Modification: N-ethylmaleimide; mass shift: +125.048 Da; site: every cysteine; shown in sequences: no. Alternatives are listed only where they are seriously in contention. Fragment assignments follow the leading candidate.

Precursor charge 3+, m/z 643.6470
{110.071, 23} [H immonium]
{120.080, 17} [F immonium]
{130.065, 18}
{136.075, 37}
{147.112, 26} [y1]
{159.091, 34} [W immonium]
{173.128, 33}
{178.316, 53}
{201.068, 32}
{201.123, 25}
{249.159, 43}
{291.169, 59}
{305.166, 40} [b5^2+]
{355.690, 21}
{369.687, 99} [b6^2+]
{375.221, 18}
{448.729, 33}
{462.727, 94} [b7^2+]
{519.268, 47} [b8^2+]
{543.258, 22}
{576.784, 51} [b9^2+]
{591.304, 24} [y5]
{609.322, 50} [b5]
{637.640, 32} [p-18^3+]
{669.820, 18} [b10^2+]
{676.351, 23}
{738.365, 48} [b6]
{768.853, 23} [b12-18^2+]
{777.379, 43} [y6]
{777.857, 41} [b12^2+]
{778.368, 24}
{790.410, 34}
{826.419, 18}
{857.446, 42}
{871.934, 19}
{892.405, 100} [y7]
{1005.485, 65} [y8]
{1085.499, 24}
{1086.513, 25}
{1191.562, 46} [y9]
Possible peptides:
- ARFPHEWLDWSEVEK (confidence 0.99)
PTMs: none
Molecular formula: C90H125N23O25
Share of listed intensity explained: 60%
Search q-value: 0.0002

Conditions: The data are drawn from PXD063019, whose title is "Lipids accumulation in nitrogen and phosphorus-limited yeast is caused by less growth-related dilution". Species listed for the study: Yarrowia lipolytica and Rhodotorula toruloides. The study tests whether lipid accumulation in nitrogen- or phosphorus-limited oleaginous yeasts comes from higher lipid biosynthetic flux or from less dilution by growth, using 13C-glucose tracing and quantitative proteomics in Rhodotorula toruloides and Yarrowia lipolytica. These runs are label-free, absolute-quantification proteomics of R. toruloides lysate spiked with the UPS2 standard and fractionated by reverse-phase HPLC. Sample details: strain: IFO0880; material: cells; method: label-free data-dependent acquisition, Orbitrap Fusion Lumos. The peptides result from digestion with trypsin. Which fragmentation method? HCD.